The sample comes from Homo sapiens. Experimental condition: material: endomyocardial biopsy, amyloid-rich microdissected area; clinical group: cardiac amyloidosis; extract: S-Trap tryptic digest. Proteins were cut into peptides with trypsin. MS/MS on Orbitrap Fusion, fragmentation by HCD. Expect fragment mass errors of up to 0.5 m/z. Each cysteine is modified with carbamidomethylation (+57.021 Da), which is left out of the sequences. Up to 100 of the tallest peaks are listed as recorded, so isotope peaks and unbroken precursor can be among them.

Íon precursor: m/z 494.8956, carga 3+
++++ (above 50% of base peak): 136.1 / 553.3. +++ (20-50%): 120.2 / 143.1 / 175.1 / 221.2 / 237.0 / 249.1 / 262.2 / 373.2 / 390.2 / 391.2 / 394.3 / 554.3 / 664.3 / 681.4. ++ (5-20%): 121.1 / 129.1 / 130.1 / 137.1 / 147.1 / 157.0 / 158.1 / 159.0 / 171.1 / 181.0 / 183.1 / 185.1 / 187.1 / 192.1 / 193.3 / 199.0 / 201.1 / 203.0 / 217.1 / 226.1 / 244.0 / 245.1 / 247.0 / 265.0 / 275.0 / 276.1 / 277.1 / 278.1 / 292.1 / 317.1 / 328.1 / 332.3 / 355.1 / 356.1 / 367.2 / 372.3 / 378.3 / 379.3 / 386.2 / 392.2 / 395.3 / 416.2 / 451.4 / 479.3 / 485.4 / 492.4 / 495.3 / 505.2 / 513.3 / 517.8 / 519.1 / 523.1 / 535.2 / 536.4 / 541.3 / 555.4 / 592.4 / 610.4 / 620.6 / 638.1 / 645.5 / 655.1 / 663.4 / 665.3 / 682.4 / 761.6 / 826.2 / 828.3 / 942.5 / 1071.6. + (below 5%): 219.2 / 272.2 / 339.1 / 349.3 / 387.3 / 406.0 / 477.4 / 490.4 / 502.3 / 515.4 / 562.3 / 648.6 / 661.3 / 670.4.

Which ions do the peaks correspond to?
F immonium (120.2), Y immonium (136.1), y1 (175.1), a2 (237.0), b2-H2O (247.0), y2 (262.2), b2 (265.0), b5 2+ (328.1), y3-NH3 (373.2), y3 (390.2), b3-H2O (394.3), b3-H2O M+1 (395.3), b4 (541.3), y4 (553.3), y4 M+1 (554.3), y5-NH3 (664.3), y5-NH3 M+1 (665.3), y5 (681.4), y5 M+1 (682.4), y6 (828.3), y7 (942.5), y8 (1071.6)

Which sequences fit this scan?
YTFENFQYQSR
Conf.: near certain, 99%